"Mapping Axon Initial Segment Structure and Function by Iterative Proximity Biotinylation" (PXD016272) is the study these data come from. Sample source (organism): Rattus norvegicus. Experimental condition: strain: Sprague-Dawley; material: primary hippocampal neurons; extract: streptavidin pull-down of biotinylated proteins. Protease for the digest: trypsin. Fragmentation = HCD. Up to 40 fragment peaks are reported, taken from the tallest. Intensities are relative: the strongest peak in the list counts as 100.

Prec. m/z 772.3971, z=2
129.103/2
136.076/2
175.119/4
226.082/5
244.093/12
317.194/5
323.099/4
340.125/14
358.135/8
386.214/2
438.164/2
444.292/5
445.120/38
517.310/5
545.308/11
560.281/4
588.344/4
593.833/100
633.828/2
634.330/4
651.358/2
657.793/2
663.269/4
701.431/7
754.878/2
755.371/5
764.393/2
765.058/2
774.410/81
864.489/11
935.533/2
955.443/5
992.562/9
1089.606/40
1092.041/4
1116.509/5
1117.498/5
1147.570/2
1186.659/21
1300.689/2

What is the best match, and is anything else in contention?
- ENNPPGAYLATVAAR, 99%

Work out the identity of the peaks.
175.119 → y1
317.194 → y3
517.310 → y5
588.344 → y6
701.431 → y7
864.489 → y8
935.533 → y9
992.562 → y10
1089.606 → y11
545.308 → y11(2+)
1186.659 → y12
593.833 → y12(2+)
1300.689 → y13
244.093 → b2
358.135 → b3
226.082 → b2-H2O
340.125 → b3-H2O
438.164 → b4-NH3
663.269 → b7-NH3
136.076 → immonium Y

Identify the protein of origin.
Protocadherin-8 (Pcdh8, D3ZE55), residues 508 to 522.

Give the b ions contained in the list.
b2 and b3.

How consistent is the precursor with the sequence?
theoretical_mz=772.3968; error=+0.4 ppm.